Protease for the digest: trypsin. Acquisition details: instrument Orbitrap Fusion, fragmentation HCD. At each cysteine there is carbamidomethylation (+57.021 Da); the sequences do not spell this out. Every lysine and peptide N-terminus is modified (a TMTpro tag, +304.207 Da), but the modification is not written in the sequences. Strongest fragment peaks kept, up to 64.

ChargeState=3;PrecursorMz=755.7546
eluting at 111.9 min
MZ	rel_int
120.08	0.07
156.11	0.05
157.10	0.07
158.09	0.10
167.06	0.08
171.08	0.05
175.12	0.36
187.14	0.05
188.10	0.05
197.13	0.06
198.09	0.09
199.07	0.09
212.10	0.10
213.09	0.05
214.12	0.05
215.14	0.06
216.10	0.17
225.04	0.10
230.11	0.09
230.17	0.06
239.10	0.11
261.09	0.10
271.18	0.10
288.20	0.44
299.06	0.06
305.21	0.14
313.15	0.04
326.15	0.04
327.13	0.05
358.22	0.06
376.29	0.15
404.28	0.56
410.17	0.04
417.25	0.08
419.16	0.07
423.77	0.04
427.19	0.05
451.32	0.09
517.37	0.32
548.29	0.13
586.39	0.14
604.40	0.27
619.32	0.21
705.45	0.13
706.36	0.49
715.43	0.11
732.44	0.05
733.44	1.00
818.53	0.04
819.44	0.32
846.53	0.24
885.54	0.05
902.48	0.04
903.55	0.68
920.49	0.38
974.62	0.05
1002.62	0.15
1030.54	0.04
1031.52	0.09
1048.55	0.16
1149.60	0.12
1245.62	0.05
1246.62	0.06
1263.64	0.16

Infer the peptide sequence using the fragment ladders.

From precursor m/z 755.7546 and charge 3+, the neutral mass comes to 2264.242 Da.

y series, C-terminal end first, starting from the mass of water plus a proton (19.018):
y1 175.12: +156.10 = R
y2 288.20: +113.08 = L/I
y3 417.25: +129.05 = E
y4 548.29: +131.04 = M
y5 619.32: +71.03 = A
y6 706.36: +87.04 = S
y7 819.44: +113.08 = L/I
y8 920.49: +101.05 = T
y9 1048.55: +128.06 = Q
y10 1149.60: +101.05 = T
y11 1263.64: +114.04 = N
Remaining mass between the last y ion and MH+: 1001.61 = an unresolved gap

Starting from a proton (1.007), the b series reads from the N-terminus:
b1 404.28: +403.27 = V with the terminal +304.21
b2 517.37: +113.09 = L/I
b3 604.40: +87.03 = S
b4 733.44: +129.04 = E
b5 846.53: +113.09 = L/I
b6 903.55: +57.02 = G
b7 1002.62: +99.07 = V

The peptide comes out as VLSELGVNTQTLSAMEIR, calculated mass 2264.237 Da. The ladders do not distinguish L from I.

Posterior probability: 0.99
Identified fragments: 733.44: b4, 903.55: b6, 404.28: b1, 706.36: y6, 288.20: y2, 920.49: y8, 175.12: y1, 517.37: b2, 819.44: y7, 604.40: b3, 846.53: b5, 619.32: y5, 216.10: int. NT, 1263.64: y11, 1048.55: y9, 1002.62: b7, 376.29: a1, 586.39: b3-H2O, 305.21: tag ion, 548.29: y4, 705.45: a4, 1149.60: y10, 715.43: b4-H2O, 271.18: y2-NH3, 261.09: int. ME, 212.10: int. TQ-H2O, 158.09: y1-NH3, 230.11: int. TQ, 1031.52: y9-NH3, 198.09: int. NT-H2O, 417.25: y3, 157.10: int. GV, 419.16: int. SAME, 215.14: int. TL, 1246.62: y11-NH3, 197.13: int. TL-H2O, 1245.62: y11-H2O, 188.10: int. NT-CO, 187.14: int. TL-CO, 214.12: int. VN, 885.54: b6-H2O, 974.62: a7, 1030.54: y9-H2O, 818.53: a5, 902.48: y8-H2O